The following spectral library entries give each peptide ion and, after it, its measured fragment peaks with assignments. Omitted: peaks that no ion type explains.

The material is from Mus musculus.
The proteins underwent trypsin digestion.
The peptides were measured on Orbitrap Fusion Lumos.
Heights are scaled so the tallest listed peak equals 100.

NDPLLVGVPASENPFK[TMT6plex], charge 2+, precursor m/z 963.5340
120.081	5	Imm-F
169.098	12	int. PA
183.149	55	int. PL-CO
185.165	10	int. LV-CO
199.180	4	int. LL-CO
211.144	85	int. PL
213.087	6	int. DP
213.160	5	int. LV
227.176	5	int. LL
230.077	22	b2
230.170	59	whole tag
256.129	5	int. PAS
270.182	9	int. LVG
310.104	19	b3-NH3
324.229	43	int. PLL
326.172	12	int. DPL
327.130	59	b3
376.276	49	y1
412.220	13	a4
423.188	17	b4-NH3
423.296	6	int. PLLV
439.255	5	int. DPLL
440.214	16	b4
499.216	12	int. PASEN
523.346	9	y2
525.303	4	a5
536.271	6	b5-NH3
553.298	14	b5
596.272	5	int. PASENP
620.397	100	y3
652.370	4	b6
717.416	9	y4-NH3
734.440	24	y4
863.486	6	y5
950.513	8	y6
1021.553	7	y7
1100.590	6	y8-H2O
1101.581	8	y8-NH3
1118.604	58	y8
1257.663	6	y10-NH3
1274.697	11	y10
Confidence: secure